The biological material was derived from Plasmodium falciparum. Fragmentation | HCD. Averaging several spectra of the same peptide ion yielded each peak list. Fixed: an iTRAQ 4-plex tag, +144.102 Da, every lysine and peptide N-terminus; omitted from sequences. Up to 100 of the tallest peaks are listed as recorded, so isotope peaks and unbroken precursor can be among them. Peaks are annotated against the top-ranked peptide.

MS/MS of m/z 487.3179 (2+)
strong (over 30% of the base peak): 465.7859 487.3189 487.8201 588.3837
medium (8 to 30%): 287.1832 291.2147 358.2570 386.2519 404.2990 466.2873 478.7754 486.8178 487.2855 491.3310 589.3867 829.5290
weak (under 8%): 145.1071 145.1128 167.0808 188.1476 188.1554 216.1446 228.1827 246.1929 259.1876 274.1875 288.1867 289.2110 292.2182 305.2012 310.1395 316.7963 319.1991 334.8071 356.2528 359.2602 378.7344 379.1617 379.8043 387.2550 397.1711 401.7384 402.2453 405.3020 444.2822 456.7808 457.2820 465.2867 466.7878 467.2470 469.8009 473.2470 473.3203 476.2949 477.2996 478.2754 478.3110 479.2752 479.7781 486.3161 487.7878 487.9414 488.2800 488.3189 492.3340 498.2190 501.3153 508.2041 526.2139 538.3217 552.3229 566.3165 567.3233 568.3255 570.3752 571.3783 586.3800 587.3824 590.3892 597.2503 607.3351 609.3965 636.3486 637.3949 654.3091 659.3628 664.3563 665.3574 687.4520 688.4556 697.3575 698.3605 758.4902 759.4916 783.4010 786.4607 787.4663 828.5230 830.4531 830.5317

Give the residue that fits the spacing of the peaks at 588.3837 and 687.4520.
The observed gap, 99.0683, agrees with the residue mass of valine (V), 99.0684.

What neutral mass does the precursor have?
972.621 Da, the result of (m/z minus 1.00728) times 2.

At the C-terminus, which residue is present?
Lysine, i.e. K.

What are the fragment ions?
291.2147: y1 +K; 404.2990: y2 +I; 491.3310: y3 +S; 588.3837: y4 +P; 687.4520: y5 +V; 758.4902: y6 +A; 216.1446: b1 +A; 287.1832: b2 +A; 386.2519: b3 +V; 274.1875: y1-NH3; 473.3203: y3-H2O; 570.3752: y4-H2O; 552.3229: b5-H2O; 259.1876: a2; 358.2570: a3; 478.3110: parent-H2O 2+; 487.3189: parent 2+; 145.1071: whole tag; 288.1867: b2 isotope; 292.2182: y1 isotope; 359.2602: a3 isotope; 387.2550: b3 isotope; 405.3020: y2 isotope; 487.8201: parent 2+ isotope; 488.3189: parent 2+ 2nd isotope; 492.3340: y3 isotope; 571.3783: y4-H2O isotope; 589.3867: y4 isotope; 590.3892: y4 2nd isotope; 688.4556: y5 isotope; 759.4916: y6 isotope

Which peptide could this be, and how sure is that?
AAVPSIK
ID confidence: firm

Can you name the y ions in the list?
y1, y2, y3, y4, y5 and y6.

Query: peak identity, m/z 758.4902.
The signal at m/z 758.4902 is annotated y6: the last 6 residues (AVPSIK), charge 1+.

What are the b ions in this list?
b1, b2 and b3.